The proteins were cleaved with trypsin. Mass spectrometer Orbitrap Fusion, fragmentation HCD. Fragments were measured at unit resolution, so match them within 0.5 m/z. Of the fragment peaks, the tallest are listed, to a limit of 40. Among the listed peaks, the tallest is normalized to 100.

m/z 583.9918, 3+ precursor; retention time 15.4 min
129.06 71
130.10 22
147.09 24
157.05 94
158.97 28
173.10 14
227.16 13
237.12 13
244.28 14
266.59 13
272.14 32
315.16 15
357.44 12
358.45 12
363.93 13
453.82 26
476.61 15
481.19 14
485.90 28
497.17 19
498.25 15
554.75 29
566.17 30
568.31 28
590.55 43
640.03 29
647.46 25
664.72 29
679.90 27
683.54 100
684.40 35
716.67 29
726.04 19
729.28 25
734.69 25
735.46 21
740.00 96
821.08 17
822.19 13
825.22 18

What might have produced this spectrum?
* TGLLSVAEGKEGRHPAK (secure, 99%)

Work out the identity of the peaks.
* 147.09 = y1+
* 315.16 = y3+
* 554.75 = y10++
* 590.55 = y11++
* 640.03 = y12++
* 683.54 = y13++
* 740.00 = y14++
* 825.22 = y16++
* 158.97 = b2+
* 272.14 = b3+
* 129.06 = y1-H2O+
* 244.28 = a3+

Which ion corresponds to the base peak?
The m/z 683.54 peak is y13++, meaning the last 13 residues (SVAEGKEGRHPAK), charge 2+.

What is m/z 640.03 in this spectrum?
m/z 640.03: y12++, the last 12 residues (VAEGKEGRHPAK), charge 2+.

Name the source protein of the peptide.
Rho GTPase-activating protein 32 (Arhgap32, Q811P8), residues 1804 to 1820.

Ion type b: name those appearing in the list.
b2 and b3.